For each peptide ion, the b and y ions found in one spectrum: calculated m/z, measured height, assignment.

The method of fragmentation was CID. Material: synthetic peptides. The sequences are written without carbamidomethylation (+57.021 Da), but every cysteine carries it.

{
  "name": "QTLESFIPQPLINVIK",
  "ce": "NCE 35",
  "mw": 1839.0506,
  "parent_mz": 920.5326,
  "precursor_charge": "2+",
  "ions": [[1021.6404, 999, "y9+"], [819.4247, 158, "b7+"], [1134.7245, 144, "y10+"], [796.5291, 86, "y7+"], [1368.8250, 71, "y12+"], [1281.7930, 43, "y11+"], [706.3406, 43, "b6+"], [473.3082, 42, "y4+"], [1044.5360, 26, "b9+"], [1367.7570, 23, "b12+"], [586.3923, 21, "y5+"], [559.2722, 18, "b5+"], [1497.8676, 16, "y13+"], [856.5033, 16, "y15++"], [472.2402, 14, "b4+"], [1693.9524, 11, "b15+"], [1580.8683, 7, "b14+"], [805.9794, 7, "y14++"], [1254.6729, 7, "b11+"], [1610.9517, 6, "y14+"], [343.1976, 5, "b3+"], [699.4763, 5, "y6+"], [511.3239, 5, "y9++"], [1481.7998, 4, "b13+"], [359.2653, 4, "y3+"], [1711.9993, 2, "y15+"], [1141.5887, 2, "b10+"], [749.4374, 1, "y13++"], [260.1969, 1, "y2+"], [924.5877, 1, "y8+"], [641.4001, 1, "y11++"]]
}

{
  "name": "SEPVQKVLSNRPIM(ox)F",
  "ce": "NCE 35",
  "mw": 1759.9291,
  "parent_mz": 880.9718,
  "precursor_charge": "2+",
  "ions": [[772.9345, 999, "y13++"], [993.5186, 293, "y8+"], [1092.5870, 212, "y9+"], [768.4250, 145, "b7+"], [798.4323, 134, "b14++"], [1220.6820, 113, "y10+"], [1238.6852, 91, "b11+"], [793.4025, 91, "y6+"], [523.2585, 80, "y4+"], [724.9146, 70, "b13++"], [674.8739, 54, "y11++"], [1348.7406, 52, "y11+"], [679.3596, 50, "y5+"], [837.4558, 50, "y14++"], [669.3566, 32, "b6+"], [541.2617, 28, "b5+"], [968.5411, 26, "b9+"], [313.1216, 24, "y2+"], [1082.5841, 24, "b10+"], [413.2031, 12, "b4+"], [668.3726, 10, "b12++"], [1544.8617, 9, "y13+"], [1448.8220, 9, "b13+"], [314.1347, 8, "b3+"], [1447.8090, 4, "y12+"], [426.2057, 4, "y3+"], [497.2629, 3, "y8++"], [881.5091, 2, "b8+"], [1335.7379, 1, "b12+"]]
}

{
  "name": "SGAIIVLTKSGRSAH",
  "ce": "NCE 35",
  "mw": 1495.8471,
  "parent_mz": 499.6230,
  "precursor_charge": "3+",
  "ions": [[584.8435, 999, "y11++"], [641.3855, 805, "y12++"], [676.9041, 474, "y13++"], [528.3015, 434, "y10++"], [478.7672, 249, "y9++"], [216.0979, 175, "b3+"], [329.1819, 144, "b4+"], [422.2252, 120, "y8++"], [705.4148, 110, "y14++"], [614.3005, 103, "y6+"], [442.2660, 85, "b5+"], [442.2842, 85, "b9++"], [307.6539, 43, "y6++"], [371.7014, 41, "y7++"], [671.3961, 37, "b14++"], [541.3344, 35, "b6+"], [156.0768, 28, "y1+"], [527.2685, 27, "y5+"], [843.4431, 22, "y8+"], [485.8002, 22, "b10++"], [654.4185, 17, "b7+"], [145.0608, 16, "b2+"], [742.3954, 16, "y7+"], [227.1139, 14, "y2+"], [755.4662, 13, "b8+"], [592.3615, 10, "b12++"], [314.1459, 9, "y3+"], [635.8775, 7, "b13++"], [956.5272, 6, "y9+"], [514.3110, 5, "b11++"], [883.5612, 5, "b9+"], [264.1379, 4, "y5++"], [1055.5956, 2, "y10+"], [970.5931, 1, "b10+"], [1027.6146, 1, "b11+"], [1168.6797, 1, "y11+"]]
}

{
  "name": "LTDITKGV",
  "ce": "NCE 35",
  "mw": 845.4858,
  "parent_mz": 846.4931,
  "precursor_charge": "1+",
  "ions": [[544.2977, 999, "b5+"], [729.4141, 864, "b7+"], [672.3926, 655, "b6+"], [330.1660, 480, "b3+"], [404.2504, 400, "y4+"], [443.2500, 380, "b4+"], [303.2027, 266, "y3+"], [517.3344, 227, "y5+"], [632.3614, 198, "y6+"], [733.4091, 33, "y7+"]]
}

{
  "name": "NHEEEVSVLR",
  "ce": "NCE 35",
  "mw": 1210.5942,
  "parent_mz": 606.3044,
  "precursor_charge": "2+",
  "ions": [[960.4996, 999, "y8+"], [831.4570, 604, "y7+"], [549.2829, 520, "y9++"], [252.1091, 450, "b2+"], [702.4145, 215, "y6+"], [474.3035, 208, "y4+"], [573.3719, 193, "y5+"], [381.1517, 174, "b3+"], [738.3053, 98, "b6+"], [639.2369, 84, "b5+"], [510.1943, 80, "b4+"], [1037.4899, 53, "b9+"], [288.2030, 46, "y2+"], [387.2714, 43, "y3+"], [825.3373, 26, "b7+"], [175.1190, 23, "y1+"], [924.4058, 19, "b8+"], [519.2485, 3, "b9++"], [480.7535, 2, "y8++"], [1097.5586, 2, "y9+"], [413.1723, 1, "b7++"]]
}

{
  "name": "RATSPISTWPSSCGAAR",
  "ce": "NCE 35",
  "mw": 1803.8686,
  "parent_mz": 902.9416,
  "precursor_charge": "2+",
  "ions": [[1000.5211, 999, "b9+"], [805.3621, 723, "y8+"], [1389.6580, 463, "y13+"], [1648.7748, 393, "y16+"], [991.4414, 388, "y9+"], [1630.7642, 361, "b16+"], [814.4418, 354, "b8+"], [626.3621, 279, "b6+"], [789.3725, 263, "y15++"], [1179.5211, 232, "y11+"], [1577.7377, 206, "y15+"], [744.8486, 184, "b14++"], [713.3940, 183, "b7+"], [1092.4891, 176, "y10+"], [1476.6899, 130, "y14+"], [1431.6686, 113, "b13+"], [513.2780, 102, "b5+"], [1184.6058, 99, "b11+"], [1559.7271, 98, "b15+"], [621.2773, 93, "y6+"], [716.3379, 91, "b13++"], [416.2252, 83, "b4+"], [374.2146, 78, "y4+"], [1271.6378, 77, "b12+"], [695.3326, 77, "y13++"], [708.3093, 74, "y7+"], [534.2453, 67, "y5+"], [646.8062, 64, "y12++"], [780.3672, 61, "b15++"], [1292.6052, 53, "y12+"], [1488.6899, 46, "b14+"], [317.1932, 42, "y3+"], [496.2244, 33, "y9++"], [1097.5739, 30, "b10+"], [329.1932, 27, "b3+"], [636.3226, 25, "b12++"], [403.1847, 23, "y8++"], [546.7482, 22, "y10++"], [549.2905, 4, "b10++"]]
}